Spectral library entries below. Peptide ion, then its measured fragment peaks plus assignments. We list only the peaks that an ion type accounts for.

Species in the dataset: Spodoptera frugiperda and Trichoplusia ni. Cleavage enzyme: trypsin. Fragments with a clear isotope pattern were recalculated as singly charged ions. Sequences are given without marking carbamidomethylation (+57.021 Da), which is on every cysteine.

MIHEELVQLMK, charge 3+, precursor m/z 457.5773
```
129.102:50 = y1-H2O
130.086:27 = y1-NH3
147.113:99 = y1
278.153:41 = y2
382.188:16 = b3
391.240:21 = y3
502.269:43 = y4-NH3
511.234:23 = b4
519.296:27 = y4
563.804:18 = y9²⁺
618.369:19 = y5
640.280:100 = b5
753.365:47 = b6
```
Confidence: 99%

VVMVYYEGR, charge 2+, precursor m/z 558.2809
```
112.087:4 = immonium R-NH3
136.076:40 = immonium Y
157.109:4 = y1-H2O
158.093:11 = y1-NH3
159.077:3 = int EG-CO
171.149:100 = a2
175.119:40 = y1
187.072:4 = int EG
199.144:74 = b2
203.121:39 = int VM-CO
215.114:4 = y2-NH3
231.116:20 = int VM
232.140:31 = y2
235.145:4 = int VY-CO
263.139:6 = int VY
293.114:5 = int YE
299.140:9 = int YY-CO
327.133:6 = int YY
330.185:17 = b3
344.157:5 = y5²⁺
361.185:7 = y3
394.179:7 = int MVY
507.221:5 = y4-NH3
524.246:22 = y4
670.278:5 = y5-NH3
687.309:79 = y5
786.378:49 = y6
917.418:94 = y7
1016.489:10 = y8
```
Confidence: 99%